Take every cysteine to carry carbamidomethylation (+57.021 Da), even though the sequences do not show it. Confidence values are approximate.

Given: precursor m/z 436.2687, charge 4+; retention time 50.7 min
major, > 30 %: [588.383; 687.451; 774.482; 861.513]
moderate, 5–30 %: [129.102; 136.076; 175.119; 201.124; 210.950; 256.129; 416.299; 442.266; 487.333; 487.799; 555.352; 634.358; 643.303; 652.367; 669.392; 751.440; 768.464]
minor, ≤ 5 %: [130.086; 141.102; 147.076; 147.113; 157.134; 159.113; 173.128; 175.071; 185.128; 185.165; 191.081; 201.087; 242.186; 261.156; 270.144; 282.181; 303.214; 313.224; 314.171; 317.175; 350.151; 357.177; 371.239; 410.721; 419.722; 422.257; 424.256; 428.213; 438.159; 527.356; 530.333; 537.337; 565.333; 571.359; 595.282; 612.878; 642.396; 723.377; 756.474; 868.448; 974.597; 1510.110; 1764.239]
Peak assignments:
  147.076 internal-SS-CO
  157.134 internal-LA-CO
  173.128 internal-IS-CO
  175.071 internal-SS
  175.119 y1
  185.128 internal-LA
  201.087 internal-AE
  201.124 internal-IS
  242.186 b2
  303.214 y2
  313.224 b3
  314.171 internal-LAE
  357.177 internal-ELN
  416.299 y3
  422.257 y8-H2O 2+
  424.256 b4-H2O
  428.213 internal-AELN
  442.266 b4
  487.333 y4
  487.799 y9 2+
  527.356 a5
  537.337 y10 2+
  555.352 b5
  571.359 y5-NH3
  588.383 y5
  652.367 b6-NH3
  669.392 b6
  687.451 y6
  751.440 b7-NH3
  756.474 y7-H2O
  768.464 b7
  774.482 y7
  861.513 y8
  974.597 y9
Peptide matches:
1) KLAELNVISSVTALKR - 99%
Chemical formula: C77H140N22O23
Error: -0.3 ppm
Explained intensity: 78%
Backbone bonds with an ion: 14 of 15
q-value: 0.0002
Protein: Carbonic anhydrase (NCE103, Q5AJ71)
Species: Candida albicans
Neutral mass: 1741.046 Da

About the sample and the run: The sample material stems from Candida albicans. Glass-bead lysis, then 12% SDS-PAGE with 8 gel fractions per lane and in-gel tryptic digestion. C18 nanoLC with a 92 min gradient on a Q Exactive, DDA top-10 HCD. Reinjections used exclusion lists of the most abundant peptides. The protease used was trypsin. Instrument = Q Exactive.